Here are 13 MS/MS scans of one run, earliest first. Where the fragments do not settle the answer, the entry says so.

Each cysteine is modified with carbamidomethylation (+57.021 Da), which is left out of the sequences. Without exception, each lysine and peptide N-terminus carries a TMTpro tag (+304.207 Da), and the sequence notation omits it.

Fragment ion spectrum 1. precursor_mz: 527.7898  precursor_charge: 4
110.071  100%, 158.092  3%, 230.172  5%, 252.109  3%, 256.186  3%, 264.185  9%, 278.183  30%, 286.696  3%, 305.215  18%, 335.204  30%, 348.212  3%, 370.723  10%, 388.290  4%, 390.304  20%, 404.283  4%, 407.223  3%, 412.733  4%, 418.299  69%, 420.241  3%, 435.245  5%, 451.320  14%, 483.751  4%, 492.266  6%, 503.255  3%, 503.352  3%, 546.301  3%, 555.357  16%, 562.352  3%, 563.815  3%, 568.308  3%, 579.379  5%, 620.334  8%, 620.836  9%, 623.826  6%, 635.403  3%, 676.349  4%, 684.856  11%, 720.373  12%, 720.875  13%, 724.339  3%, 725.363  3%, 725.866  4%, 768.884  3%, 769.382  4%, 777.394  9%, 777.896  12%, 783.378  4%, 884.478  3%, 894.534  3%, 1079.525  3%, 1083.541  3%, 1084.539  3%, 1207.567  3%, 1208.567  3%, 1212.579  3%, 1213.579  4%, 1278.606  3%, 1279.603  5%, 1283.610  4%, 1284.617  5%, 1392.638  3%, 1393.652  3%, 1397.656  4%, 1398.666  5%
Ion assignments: 451.320 [y_1], 579.379 [y_2], 884.478 [y_5], 620.334 [y_8²⁺], 684.856 [y_9²⁺], 720.373 [y_10²⁺], 777.394 [y_11²⁺], 418.299 [b_1], 555.357 [b_2], 278.183 [b_2²⁺], 335.204 [b_3²⁺], 370.723 [b_4²⁺], 435.245 [b_5²⁺], 492.266 [b_6²⁺], 562.352 [y_2-NH3], 676.349 [y_9-NH3²⁺], 768.884 [y_11-NH3²⁺], 483.751 [b_6-NH3²⁺], 390.304 [a_1], 252.109 [HN internal], 110.071 [H immonium], 305.215 [intact tag], 620.836 [y_8²⁺ iso1], 720.875 [y_10²⁺ iso1], 769.382 [y_11-NH3²⁺ iso1], 777.896 [y_11²⁺ iso1]
Leading candidate: IHNAENIQPGEQK, carrying a sodium ion in place of a proton (+21.982 Da) at an undetermined site (90%)
Protein match: Eukaryotic translation initiation factor 4 gamma 1 (EIF4G1, Q04637) | Location: 581-593

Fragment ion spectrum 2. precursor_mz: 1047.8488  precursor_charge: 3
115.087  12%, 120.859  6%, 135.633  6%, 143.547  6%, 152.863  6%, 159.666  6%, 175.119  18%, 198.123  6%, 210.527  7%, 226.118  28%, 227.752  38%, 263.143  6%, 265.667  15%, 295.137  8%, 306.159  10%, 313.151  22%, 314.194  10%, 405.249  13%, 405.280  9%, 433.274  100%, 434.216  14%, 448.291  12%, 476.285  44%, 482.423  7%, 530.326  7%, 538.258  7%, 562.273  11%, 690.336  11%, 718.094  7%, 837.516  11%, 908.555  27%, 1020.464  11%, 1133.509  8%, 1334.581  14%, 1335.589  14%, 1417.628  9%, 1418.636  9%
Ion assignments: 175.119 [y_1], 306.159 [y_2], 434.216 [y_3], 562.273 [y_4], 690.336 [y_5], 1133.509 [y_9], 1334.581 [y_12], 433.274 [b_1], 530.326 [b_2], 837.516 [b_5], 908.555 [b_6], 1417.628 [y_13-CH4SO], 405.280 [a_1], 198.123 [PQ-CO internal], 226.118 [PQ internal], 295.137 [PQS-H2O internal], 313.151 [PQS internal], 405.249 [PPPL internal], 476.285 [PPPLA internal], 538.258 [PQSPQ internal], 1335.589 [y_12 iso1], 1418.636 [y_13-CH4SO iso1]
Leading candidate: QPPPLAPQSPQGGVM(+15.99)GGSNSNQQQQMR as its M+2 isotope (85%)
Protein match: Transcriptional coactivator YAP1 (YAP1, P46937) | Location: 281-307

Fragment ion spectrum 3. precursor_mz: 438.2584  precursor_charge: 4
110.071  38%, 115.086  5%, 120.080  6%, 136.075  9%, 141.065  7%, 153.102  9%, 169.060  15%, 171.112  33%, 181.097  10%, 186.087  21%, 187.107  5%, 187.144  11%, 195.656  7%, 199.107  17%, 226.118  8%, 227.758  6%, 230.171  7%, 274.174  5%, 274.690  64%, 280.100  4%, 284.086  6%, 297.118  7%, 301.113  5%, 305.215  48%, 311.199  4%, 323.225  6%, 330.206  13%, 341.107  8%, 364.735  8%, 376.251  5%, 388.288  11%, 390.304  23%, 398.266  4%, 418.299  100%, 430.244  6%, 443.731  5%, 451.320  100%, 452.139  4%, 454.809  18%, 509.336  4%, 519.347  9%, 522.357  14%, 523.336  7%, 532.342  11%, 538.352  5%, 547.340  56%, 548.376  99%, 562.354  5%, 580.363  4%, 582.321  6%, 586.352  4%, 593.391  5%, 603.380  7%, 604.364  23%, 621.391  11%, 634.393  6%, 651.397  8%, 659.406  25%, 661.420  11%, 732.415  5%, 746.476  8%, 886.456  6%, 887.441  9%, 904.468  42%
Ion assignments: 451.320 [y_1], 548.376 [y_2], 274.690 [y_2²⁺], 746.476 [y_4], 418.299 [b_1], 547.340 [b_2], 604.364 [b_3], 732.415 [b_4], 904.468 [b_6], 364.735 [y_4-H2O²⁺], 586.352 [b_3-H2O], 886.456 [b_6-H2O], 887.441 [b_6-NH3], 390.304 [a_1], 519.347 [a_2], 171.112 [PT-CO internal], 181.097 [PT-H2O internal], 186.087 [GQ internal], 199.107 [PT internal], 301.113 [QGD internal], 305.215 [intact tag]
Leading candidate: LEGQGDVPTPK as its M+1 isotope (99%)
Protein match: Protein SGT1 homolog (SUGT1, Q9Y2Z0) | Location: 257-267

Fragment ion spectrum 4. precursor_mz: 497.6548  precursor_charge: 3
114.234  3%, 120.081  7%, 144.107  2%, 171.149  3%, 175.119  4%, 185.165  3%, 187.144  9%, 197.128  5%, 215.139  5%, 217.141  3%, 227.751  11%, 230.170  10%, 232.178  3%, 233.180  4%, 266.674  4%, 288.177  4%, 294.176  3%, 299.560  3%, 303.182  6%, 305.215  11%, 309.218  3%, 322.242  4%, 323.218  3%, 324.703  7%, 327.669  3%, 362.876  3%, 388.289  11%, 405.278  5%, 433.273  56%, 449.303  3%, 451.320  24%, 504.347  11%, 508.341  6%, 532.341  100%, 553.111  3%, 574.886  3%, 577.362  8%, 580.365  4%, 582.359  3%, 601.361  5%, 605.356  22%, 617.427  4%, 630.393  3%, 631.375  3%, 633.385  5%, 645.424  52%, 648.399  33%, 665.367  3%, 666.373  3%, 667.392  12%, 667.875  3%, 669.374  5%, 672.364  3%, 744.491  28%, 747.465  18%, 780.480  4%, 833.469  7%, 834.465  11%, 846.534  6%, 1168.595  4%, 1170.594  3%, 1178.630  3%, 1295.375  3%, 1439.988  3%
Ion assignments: 451.320 [y_1], 508.341 [y_2], 577.362 [y_3], 648.399 [y_4], 324.703 [y_4²⁺], 747.465 [y_5], 846.534 [y_6], 433.273 [b_1], 532.341 [b_2], 645.424 [b_3], 744.491 [b_4], 630.393 [y_4-H2O], 631.375 [y_4-NH3], 405.278 [a_1], 504.347 [a_2], 617.427 [a_3], 305.215 [intact tag]
Leading candidate: QVIVVAS(-18.01)GK (90%)
Protein match: Iron-sulfur cluster transfer protein NUBPL (NUBPL, Q8TB37) | Location: 68-76

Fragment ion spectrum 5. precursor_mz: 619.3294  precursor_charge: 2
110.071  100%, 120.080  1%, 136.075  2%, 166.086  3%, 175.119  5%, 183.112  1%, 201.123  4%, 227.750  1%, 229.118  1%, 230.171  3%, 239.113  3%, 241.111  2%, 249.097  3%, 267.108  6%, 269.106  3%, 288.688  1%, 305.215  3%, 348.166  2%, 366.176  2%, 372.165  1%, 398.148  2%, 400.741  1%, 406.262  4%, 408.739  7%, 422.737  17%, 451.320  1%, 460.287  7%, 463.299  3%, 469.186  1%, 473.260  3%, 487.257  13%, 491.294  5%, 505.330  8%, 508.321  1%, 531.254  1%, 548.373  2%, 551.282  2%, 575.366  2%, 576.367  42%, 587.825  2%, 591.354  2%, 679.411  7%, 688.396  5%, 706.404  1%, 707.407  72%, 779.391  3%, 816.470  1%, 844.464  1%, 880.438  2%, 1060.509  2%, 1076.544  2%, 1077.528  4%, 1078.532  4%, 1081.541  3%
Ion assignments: 166.086 [y_1], 531.254 [y_4], 406.262 [b_1], 505.330 [b_2], 576.367 [b_3], 707.407 [b_4], 844.464 [b_5], 422.737 [b_5²⁺], 487.257 [b_6²⁺], 548.373 [a_3], 679.411 [a_4], 816.470 [a_5], 201.123 [EV-CO internal], 229.118 [EV internal], 239.113 [HE-CO internal], 241.111 [MH-CO internal], 249.097 [HE-H2O internal], 267.108 [HE internal], 269.106 [MH internal], 348.166 [HEV-H2O internal], 366.176 [HEV internal], 398.148 [MHE internal], 469.186 [AMHE internal], 110.071 [H immonium], 120.080 [F immonium], 305.215 [intact tag]
Leading candidate: TVAMHEVF (99%)

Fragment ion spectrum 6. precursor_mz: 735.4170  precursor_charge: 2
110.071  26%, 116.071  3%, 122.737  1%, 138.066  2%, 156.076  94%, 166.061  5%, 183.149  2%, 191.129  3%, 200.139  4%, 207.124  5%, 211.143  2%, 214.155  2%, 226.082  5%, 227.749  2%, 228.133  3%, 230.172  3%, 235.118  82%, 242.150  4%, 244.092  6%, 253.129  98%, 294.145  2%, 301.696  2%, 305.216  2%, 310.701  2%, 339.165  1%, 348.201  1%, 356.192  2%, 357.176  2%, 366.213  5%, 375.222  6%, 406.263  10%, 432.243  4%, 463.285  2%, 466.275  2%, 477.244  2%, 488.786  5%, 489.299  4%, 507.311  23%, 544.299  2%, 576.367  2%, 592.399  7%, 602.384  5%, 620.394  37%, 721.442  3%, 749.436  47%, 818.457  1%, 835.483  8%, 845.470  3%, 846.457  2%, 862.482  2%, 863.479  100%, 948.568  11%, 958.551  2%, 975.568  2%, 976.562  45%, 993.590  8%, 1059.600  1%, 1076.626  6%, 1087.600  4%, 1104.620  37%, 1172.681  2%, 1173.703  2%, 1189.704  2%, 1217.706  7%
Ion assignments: 156.076 [y_1], 253.129 [y_2], 366.213 [y_3], 406.263 [b_1], 507.311 [b_2], 620.394 [b_3], 749.436 [b_4], 863.479 [b_5], 976.562 [b_6], 1104.620 [b_7], 1217.706 [b_8], 138.066 [y_1-H2O], 235.118 [y_2-H2O], 348.201 [y_3-H2O], 477.244 [y_4-NH3], 489.299 [b_2-H2O], 602.384 [b_3-H2O], 845.470 [b_5-H2O], 846.457 [b_5-NH3], 958.551 [b_6-H2O], 1087.600 [b_7-NH3], 592.399 [a_3], 721.442 [a_4], 835.483 [a_5], 948.568 [a_6], 1076.626 [a_7], 1189.704 [a_8], 183.149 [LP-CO internal], 200.139 [NI-CO internal], 211.143 [LP internal], 214.155 [IQ-CO internal], 226.082 [EN-H2O internal], 228.133 [NI internal], 242.150 [IQ internal], 244.092 [EN internal], 339.165 [IEN-H2O internal], 356.192 [NIQ internal], 357.176 [IEN internal], 110.071 [H immonium], 305.216 [intact tag]
Leading candidate: TTIENIQLPH (99%)
Protein match: DNA replication licensing factor MCM4 (MCM4, P33991) | Location: 629-638

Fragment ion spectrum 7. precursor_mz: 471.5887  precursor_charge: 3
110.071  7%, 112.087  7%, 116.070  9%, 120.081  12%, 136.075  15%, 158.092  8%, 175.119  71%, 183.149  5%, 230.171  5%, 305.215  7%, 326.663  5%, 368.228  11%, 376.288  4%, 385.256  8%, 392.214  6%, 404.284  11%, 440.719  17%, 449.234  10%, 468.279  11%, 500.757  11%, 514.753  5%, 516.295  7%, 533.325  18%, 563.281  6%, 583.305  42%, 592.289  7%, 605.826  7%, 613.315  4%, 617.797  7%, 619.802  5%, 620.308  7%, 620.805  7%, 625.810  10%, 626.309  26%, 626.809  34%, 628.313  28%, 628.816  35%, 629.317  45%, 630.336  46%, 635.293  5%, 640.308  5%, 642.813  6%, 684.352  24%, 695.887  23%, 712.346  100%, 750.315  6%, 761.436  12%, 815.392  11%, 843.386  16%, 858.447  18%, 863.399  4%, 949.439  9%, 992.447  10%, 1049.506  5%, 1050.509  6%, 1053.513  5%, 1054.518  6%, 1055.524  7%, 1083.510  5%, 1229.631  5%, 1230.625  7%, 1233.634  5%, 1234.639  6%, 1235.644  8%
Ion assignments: 175.119 [y_1], 385.256 [y_3], 516.295 [y_4], 630.336 [y_5], 440.719 [y_7²⁺], 404.284 [b_1], 533.325 [b_2], 158.092 [y_1-NH3], 368.228 [y_3-NH3], 613.315 [y_5-NH3], 750.315 [y_6-NH3], 863.399 [y_7-NH3], 992.447 [y_8-NH3], 376.288 [a_1], 112.087 [R-NH3 immonium], 305.215 [intact tag]
Leading candidate: VELDNMPLR and a sodium ion in place of a proton (+21.982 Da), position not fixed by the fragments (90%)
Protein match: Non-POU domain-containing octamer-binding protein (NONO, Q15233) | Location: 127-135

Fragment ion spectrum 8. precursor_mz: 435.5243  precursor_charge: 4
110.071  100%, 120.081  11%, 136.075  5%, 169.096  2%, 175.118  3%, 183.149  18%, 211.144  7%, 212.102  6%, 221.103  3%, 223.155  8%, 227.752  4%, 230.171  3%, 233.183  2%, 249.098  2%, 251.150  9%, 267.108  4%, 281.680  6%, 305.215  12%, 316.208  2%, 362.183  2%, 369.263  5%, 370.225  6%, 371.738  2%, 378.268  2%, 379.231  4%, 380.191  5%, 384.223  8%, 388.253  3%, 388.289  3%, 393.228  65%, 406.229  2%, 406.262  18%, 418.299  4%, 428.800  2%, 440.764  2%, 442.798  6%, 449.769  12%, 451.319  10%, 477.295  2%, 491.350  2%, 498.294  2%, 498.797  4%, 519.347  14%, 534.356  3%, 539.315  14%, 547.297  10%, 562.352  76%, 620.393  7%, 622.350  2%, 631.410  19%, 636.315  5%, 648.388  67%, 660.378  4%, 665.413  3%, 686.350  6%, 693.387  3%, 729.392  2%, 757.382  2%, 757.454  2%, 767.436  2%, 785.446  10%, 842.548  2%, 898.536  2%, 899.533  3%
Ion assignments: 451.319 [y_1], 534.356 [y_2], 631.410 [y_3], 316.208 [y_3²⁺], 406.262 [b_1], 519.347 [b_2], 648.388 [b_3], 785.446 [b_4], 393.228 [b_4²⁺], 898.536 [b_5], 449.769 [b_5²⁺], 498.294 [b_6²⁺], 767.436 [b_4-H2O], 384.223 [b_4-H2O²⁺], 440.764 [b_5-H2O²⁺], 378.268 [a_1], 491.350 [a_2], 620.393 [a_3], 757.454 [a_4], 183.149 [LP-CO internal], 211.144 [LP internal], 223.155 [HL-CO internal], 249.098 [EH-H2O internal], 251.150 [HL internal], 267.108 [EH internal], 362.183 [LEH-H2O internal], 380.191 [LEH internal], 110.071 [H immonium], 305.215 [intact tag]
Leading candidate: TLEHLPIPT(-18.01)K (90%)
Protein match: Histone-lysine N-methyltransferase SETD2 (SETD2, Q9BYW2) | Location: 1803-1812

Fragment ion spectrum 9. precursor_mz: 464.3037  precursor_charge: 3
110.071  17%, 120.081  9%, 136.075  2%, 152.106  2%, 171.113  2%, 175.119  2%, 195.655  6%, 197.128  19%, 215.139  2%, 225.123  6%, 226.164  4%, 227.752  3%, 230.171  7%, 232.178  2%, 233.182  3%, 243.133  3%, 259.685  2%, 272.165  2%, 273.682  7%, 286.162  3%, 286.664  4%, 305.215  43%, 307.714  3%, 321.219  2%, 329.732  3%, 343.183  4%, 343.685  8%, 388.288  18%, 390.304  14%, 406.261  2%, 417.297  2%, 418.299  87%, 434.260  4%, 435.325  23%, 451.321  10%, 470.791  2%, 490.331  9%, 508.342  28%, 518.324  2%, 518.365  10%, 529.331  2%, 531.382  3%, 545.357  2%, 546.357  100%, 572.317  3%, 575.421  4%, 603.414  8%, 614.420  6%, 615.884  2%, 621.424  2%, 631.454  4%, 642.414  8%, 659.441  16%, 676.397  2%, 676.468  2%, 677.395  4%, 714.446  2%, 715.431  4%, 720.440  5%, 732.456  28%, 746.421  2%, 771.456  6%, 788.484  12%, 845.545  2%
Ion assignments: 451.321 [y_1], 226.164 [y_1²⁺], 508.342 [y_2], 621.424 [y_3], 732.456 [y_4], 845.545 [y_5], 418.299 [b_1], 546.357 [b_2], 659.441 [b_3], 490.331 [y_2-H2O], 603.414 [y_3-H2O], 714.446 [y_4-H2O], 715.431 [y_4-NH3], 529.331 [b_2-NH3], 642.414 [b_3-NH3], 390.304 [a_1], 518.365 [a_2], 631.454 [a_3], 171.113 [LG internal], 197.128 [IE(-18.01)-CO internal], 225.123 [IE(-18.01) internal], 305.215 [intact tag]
Leading candidate: LQIE(-18.01)LGK (25%); alternatively LQIE(-18.01)IGK (15%)

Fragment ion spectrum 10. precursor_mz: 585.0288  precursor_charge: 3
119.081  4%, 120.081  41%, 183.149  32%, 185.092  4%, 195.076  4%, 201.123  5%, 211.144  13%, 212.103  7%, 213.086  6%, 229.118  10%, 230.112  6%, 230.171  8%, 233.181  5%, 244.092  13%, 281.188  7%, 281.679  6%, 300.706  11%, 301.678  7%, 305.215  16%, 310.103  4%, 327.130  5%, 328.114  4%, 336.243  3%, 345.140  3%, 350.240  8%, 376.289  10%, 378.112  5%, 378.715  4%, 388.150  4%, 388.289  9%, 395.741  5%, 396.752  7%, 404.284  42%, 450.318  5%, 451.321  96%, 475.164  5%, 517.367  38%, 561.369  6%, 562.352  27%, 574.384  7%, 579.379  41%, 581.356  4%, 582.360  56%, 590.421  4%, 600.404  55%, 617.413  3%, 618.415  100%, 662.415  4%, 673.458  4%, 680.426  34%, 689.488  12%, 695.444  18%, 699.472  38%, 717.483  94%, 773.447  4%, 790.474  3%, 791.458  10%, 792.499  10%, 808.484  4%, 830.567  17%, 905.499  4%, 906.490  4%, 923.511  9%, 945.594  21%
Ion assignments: 451.321 [y_1], 579.379 [y_2], 680.426 [y_3], 808.484 [y_4], 923.511 [y_5], 404.284 [b_1], 517.367 [b_2], 618.415 [b_3], 717.483 [b_4], 830.567 [b_5], 945.594 [b_6], 561.369 [y_2-H2O], 562.352 [y_2-NH3], 281.679 [y_2-NH3²⁺], 662.415 [y_3-H2O], 790.474 [y_4-H2O], 791.458 [y_4-NH3], 395.741 [y_4-H2O²⁺], 905.499 [y_5-H2O], 906.490 [y_5-NH3], 600.404 [b_3-H2O], 699.472 [b_4-H2O], 376.289 [a_1], 590.421 [a_3], 689.488 [a_4], 201.123 [TV internal], 212.103 [QT-H2O internal], 229.118 [IN(+0.98) internal], 230.112 [QT internal], 244.092 [N(+0.98)Q internal], 327.130 [N(+0.98)QT-H2O internal], 345.140 [N(+0.98)QT internal], 305.215 [intact tag]
Leading candidate: VLTVIN(+0.98)QTQK (99%)
Protein match: Large ribosomal subunit protein uL29 (RPL35, P42766) | Location: 57-66

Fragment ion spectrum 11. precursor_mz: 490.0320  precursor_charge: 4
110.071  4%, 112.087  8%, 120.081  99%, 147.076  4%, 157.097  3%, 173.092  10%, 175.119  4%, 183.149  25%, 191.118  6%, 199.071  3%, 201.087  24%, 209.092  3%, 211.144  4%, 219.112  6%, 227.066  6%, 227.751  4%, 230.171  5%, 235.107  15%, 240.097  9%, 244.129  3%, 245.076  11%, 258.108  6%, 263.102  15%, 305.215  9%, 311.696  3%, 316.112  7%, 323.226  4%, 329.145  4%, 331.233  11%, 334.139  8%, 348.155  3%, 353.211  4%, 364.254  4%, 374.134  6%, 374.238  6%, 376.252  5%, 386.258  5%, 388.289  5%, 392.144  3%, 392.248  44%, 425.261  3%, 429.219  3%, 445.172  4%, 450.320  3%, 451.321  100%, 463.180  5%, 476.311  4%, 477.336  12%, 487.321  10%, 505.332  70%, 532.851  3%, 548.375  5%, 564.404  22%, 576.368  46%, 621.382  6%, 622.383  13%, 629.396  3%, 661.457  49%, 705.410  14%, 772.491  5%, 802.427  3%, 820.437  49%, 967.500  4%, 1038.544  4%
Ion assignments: 451.321 [y_1], 564.404 [y_2], 661.457 [y_3], 331.233 [y_3²⁺], 392.248 [b_1], 505.332 [b_2], 576.368 [b_3], 705.410 [b_4], 820.437 [b_5], 967.500 [b_6], 1038.544 [b_7], 772.491 [y_4-NH3], 487.321 [b_2-H2O], 802.427 [b_5-H2O], 364.254 [a_1], 477.336 [a_2], 548.375 [a_3], 173.092 [AE-CO internal], 183.149 [PI-CO internal], 191.118 [FA-CO internal], 201.087 [AE internal], 211.144 [PI internal], 219.112 [FA internal], 227.066 [ED-H2O internal], 235.107 [DF-CO internal], 240.097 [EQ-H2O internal], 245.076 [ED internal], 258.108 [EQ internal], 263.102 [DF internal], 316.112 [AED internal], 329.145 [AEQ internal], 334.139 [DFA internal], 348.155 [FAE internal], 374.134 [EDF-H2O internal], 392.144 [EDF internal], 463.180 [AEDF internal], 120.081 [F immonium], 305.215 [intact tag]
Leading candidate: SLAEDFAEQPIK as its M+1 isotope (99%)
Protein match: Hypoxia up-regulated protein 1 (HYOU1, Q9Y4L1) | Location: 159-170

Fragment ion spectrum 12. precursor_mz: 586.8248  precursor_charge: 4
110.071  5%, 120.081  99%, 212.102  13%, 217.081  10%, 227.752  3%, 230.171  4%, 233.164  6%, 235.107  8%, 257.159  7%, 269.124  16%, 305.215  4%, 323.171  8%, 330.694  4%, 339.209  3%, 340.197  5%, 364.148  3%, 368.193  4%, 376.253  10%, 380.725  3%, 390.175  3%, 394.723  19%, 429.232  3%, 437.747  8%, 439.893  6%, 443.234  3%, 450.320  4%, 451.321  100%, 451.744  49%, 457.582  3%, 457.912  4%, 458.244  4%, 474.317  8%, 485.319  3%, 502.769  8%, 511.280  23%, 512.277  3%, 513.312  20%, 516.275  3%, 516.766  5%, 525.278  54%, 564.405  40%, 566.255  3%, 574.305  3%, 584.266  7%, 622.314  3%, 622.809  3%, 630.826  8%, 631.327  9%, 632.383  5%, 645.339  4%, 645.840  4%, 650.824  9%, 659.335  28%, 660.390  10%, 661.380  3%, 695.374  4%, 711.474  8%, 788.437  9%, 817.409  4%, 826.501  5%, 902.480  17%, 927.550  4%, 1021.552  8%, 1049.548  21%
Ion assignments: 451.321 [y_1], 564.405 [y_2], 711.474 [y_3], 826.501 [y_4], 927.550 [y_5], 376.253 [b_1], 513.312 [b_2], 257.159 [b_2²⁺], 330.694 [b_3²⁺], 788.437 [b_4], 394.723 [b_4²⁺], 902.480 [b_5], 451.744 [b_5²⁺], 1049.548 [b_6], 525.278 [b_6²⁺], 630.826 [b_8²⁺], 659.335 [b_9²⁺], 443.234 [b_5-NH3²⁺], 516.275 [b_6-H2O²⁺], 516.766 [b_6-NH3²⁺], 622.314 [b_8-NH3²⁺], 650.824 [b_9-NH3²⁺], 485.319 [a_2], 632.383 [a_3], 1021.552 [a_6], 212.102 [PN internal], 217.081 [TD internal], 269.124 [PNG internal], 364.148 [TDF internal], 368.193 [PNGV internal], 390.175 [FQN internal], 584.266 [PNGVTD internal], 110.071 [H immonium], 120.081 [F immonium], 305.215 [intact tag], 631.327 [b_8²⁺ iso1]
Leading candidate: AHFQNFPNGVTDFIK as its M+1 isotope (99%)
Protein match: Transportin-1 (TNPO1, Q92973) | Location: 86-100

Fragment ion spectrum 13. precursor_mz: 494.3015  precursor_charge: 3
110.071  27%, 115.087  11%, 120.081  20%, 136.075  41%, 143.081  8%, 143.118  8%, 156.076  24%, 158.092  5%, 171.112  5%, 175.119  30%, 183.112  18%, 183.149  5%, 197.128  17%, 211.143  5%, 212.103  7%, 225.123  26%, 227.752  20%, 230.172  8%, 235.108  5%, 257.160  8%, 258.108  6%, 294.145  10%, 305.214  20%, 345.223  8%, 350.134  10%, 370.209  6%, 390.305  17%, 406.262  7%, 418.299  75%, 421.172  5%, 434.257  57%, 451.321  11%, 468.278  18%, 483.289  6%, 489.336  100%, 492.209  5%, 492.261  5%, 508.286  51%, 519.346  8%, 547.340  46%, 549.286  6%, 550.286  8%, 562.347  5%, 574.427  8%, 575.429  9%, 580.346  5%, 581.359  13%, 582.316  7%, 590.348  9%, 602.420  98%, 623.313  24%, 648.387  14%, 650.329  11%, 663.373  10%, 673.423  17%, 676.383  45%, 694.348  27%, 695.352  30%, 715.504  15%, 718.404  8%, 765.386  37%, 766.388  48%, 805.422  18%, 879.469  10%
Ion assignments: 175.119 [y_1], 345.223 [y_3], 508.286 [y_4], 623.313 [y_5], 694.348 [y_6], 765.386 [y_7], 418.299 [b_1], 489.336 [b_2], 602.420 [b_3], 715.504 [b_4], 158.092 [y_1-NH3], 257.160 [y_2-NH3], 390.305 [a_1], 574.427 [a_3], 115.087 [AA-CO internal], 143.081 [AA internal], 143.118 [AV-CO internal], 171.112 [AV internal], 235.108 [YA internal], 258.108 [AAD internal], 350.134 [ADY internal], 421.172 [AADY internal], 136.075 [Y immonium], 305.214 [intact tag], 575.429 [a_3 iso1], 695.352 [y_6 iso1], 766.388 [y_7 iso1]
Leading candidate: LALIAADYAVR as its M+1 isotope (99%)
Protein match: Sacsin (SACS, Q9NZJ4) | Location: 4483-4493

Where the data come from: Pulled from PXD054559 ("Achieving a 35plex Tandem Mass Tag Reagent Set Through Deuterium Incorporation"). The sample is from Homo sapiens. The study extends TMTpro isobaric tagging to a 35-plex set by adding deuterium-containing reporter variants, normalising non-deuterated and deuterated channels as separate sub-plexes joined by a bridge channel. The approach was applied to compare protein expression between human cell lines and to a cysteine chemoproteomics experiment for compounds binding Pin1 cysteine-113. The sample: material: cells. For digestion, trypsin was used. Dissociation method: HCD.